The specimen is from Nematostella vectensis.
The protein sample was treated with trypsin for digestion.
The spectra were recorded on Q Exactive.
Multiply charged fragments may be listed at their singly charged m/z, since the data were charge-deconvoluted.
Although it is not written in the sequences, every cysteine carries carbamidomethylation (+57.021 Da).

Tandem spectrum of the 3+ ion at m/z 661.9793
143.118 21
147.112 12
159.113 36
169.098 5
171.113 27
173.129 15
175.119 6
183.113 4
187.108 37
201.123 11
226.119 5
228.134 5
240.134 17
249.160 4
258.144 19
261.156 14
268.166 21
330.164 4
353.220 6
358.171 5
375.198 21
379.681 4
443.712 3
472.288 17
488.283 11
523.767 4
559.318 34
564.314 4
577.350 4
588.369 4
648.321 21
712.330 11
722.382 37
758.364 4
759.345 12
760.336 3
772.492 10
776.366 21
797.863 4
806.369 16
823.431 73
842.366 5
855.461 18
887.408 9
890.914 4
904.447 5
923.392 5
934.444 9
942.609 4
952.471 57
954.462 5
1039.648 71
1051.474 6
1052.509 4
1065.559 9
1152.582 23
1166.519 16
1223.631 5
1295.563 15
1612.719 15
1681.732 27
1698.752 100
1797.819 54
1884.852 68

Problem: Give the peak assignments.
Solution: {"147.112": "y1", "159.113": "a2", "169.098": "b2-H2O", "187.108": "b2", "228.134": "internal LN", "240.134": "internal KE-H2O", "258.144": "internal KE", "261.156": "y2", "268.166": "b3-H2O", "358.171": "y3-NH3", "375.198": "y3", "488.283": "y4", "648.321": "y5", "712.330": "y11²⁺", "759.345": "y6-NH3", "776.366": "y6", "797.863": "y13-NH3²⁺", "806.369": "y13²⁺", "887.408": "y7-NH3", "890.914": "y15-NH3²⁺", "1166.519": "y9", "1295.563": "y10", "1681.732": "y14-NH3", "1698.752": "y14", "1797.819": "y15", "1884.852": "y16"}

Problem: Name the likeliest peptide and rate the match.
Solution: VSVSGMKEDFQQCLNNK
Estimated probability: 0.99

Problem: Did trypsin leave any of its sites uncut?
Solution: 1 skipped, after K7.

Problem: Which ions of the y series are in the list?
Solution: y1, y2, y3, y4, y5, y6, y9, y10, y11, y13, y14, y15 and y16.

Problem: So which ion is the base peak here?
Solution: The ion observed at m/z 1698.752 is y14. It represents the last 14 residues (SGMKEDFQQCLNNK), charge 1+.